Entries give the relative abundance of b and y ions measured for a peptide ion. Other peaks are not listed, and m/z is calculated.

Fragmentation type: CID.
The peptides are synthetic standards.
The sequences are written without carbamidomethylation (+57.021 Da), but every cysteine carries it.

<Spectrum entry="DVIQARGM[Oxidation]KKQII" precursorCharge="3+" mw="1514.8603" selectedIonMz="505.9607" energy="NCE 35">
<masses>651.390 594.848 530.818 215.103 692.890 328.187 495.300 636.348 572.319 456.245 683.383 417.249 373.245 629.434 245.186 833.491 700.924 527.282 315.221 342.195 251.173 740.405 887.440 1060.630 776.470 444.224 989.592 508.271</masses>
<heights>100 24 9 9 9 2 2 2 1 1 1 1 1 1 1 1 1 1 1 1 1 1 1 1 1 1 1 1</heights>
<assignment>"y11++" "y10++" "y9++" "b2" "b12++" "b3" "y8++" "b11++" "b10++" "b4" "b6" "y7++" "y3" "y5" "y2" "y7" "y12++" "b5" "y5++" "b6++" "y4++" "b7" "b8" "y9" "y6" "b8++" "y8" "b9++"</assignment>
</Spectrum>

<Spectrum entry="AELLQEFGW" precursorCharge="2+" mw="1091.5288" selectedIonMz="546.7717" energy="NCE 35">
<masses>538.230 666.288 427.255 684.356 409.187 555.314 314.171 262.119 831.425 888.446 205.097 779.372 201.087 892.456 1021.499</masses>
<heights>100 37 35 32 31 31 25 18 16 8 8 6 6 1 1</heights>
<assignment>"y4" "y5" "b4" "b6" "y3" "b5" "b3" "y2" "b7" "b8" "y1" "y6" "b2" "y7" "y8"</assignment>
</Spectrum>

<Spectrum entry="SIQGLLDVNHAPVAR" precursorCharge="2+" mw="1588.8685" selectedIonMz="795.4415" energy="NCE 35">
<masses>442.277 1091.596 1148.606 978.512 764.416 863.485 513.314 1077.569 650.373 1261.701 631.354 695.383 623.333 1415.764 727.398 751.926 499.287 386.203 1204.680 546.301 826.467 602.844 1344.727 612.372 489.759 940.510 1389.760 329.182 432.246 1245.659 246.156 345.224</masses>
<heights>100 98 96 94 73 62 56 39 37 35 35 32 19 14 14 12 10 9 8 8 8 7 7 6 5 4 3 3 2 2 2 1</heights>
<assignment>"y4" "y10" "b11" "y9" "y7" "y8" "y5" "b10" "y6" "y12" "y12++" "y13++" "b12++" "b14" "b7" "y14++" "b5" "b4" "y11" "y10++" "b8" "y11++" "b13" "b6" "y9++" "b9" "y13" "b3" "y8++" "b12" "y2" "y3"</assignment>
</Spectrum>

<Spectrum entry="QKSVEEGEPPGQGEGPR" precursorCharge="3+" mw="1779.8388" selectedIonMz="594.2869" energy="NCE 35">
<masses>447.725 887.411 894.443 572.304 797.390 444.209 569.772 515.257 540.757 803.871 541.262 633.802 512.246 399.199 719.334 329.193 701.346 643.316 726.834 762.850 700.337 826.897 755.344 758.368 662.312 458.236 605.278 272.172 669.800 175.119 379.688 258.132 984.463 322.162 443.261 344.193 351.177 257.161 1138.537 1080.507 229.622 1023.485 1452.660 222.134 1209.549</masses>
<heights>100 36 11 10 8 7 5 5 5 4 4 2 2 2 2 2 2 2 2 1 1 1 1 1 1 1 1 1 1 1 1 1 1 1 1 1 1 1 1 1 1 1 1 1 1</heights>
<assignment>"y9++" "b8" "y9" "b5" "y8" "b8++" "b11++" "y5" "y11++" "b16++" "b10++" "b12++" "y10++" "y8++" "y14++" "y3" "b6" "y6" "b14++" "y15++" "y7" "y16++" "b15++" "b7" "b13++" "y4" "y12++" "y2" "y13++" "y1" "b7++" "y5++" "b9" "y6++" "b4" "b3" "b6++" "b2" "b11" "y11" "y4++" "y10" "b14" "b4++" "y12"</assignment>
</Spectrum>

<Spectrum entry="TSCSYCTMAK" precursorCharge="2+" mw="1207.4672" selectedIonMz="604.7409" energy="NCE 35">
<masses>510.701 860.291 860.364 1020.395 773.332 554.217 610.269 450.238 349.118 349.190 1062.369 189.087 218.150 991.332 436.150 759.244 1107.427 387.170</masses>
<heights>100 58 58 41 30 16 14 11 8 8 6 5 3 3 3 2 2 1</heights>
<assignment>"y8++" "b7" "y7" "y8" "y6" "y9++" "y5" "y4" "b3" "y3" "b9" "b2" "y2" "b8" "b4" "b6" "y9" "y6++"</assignment>
</Spectrum>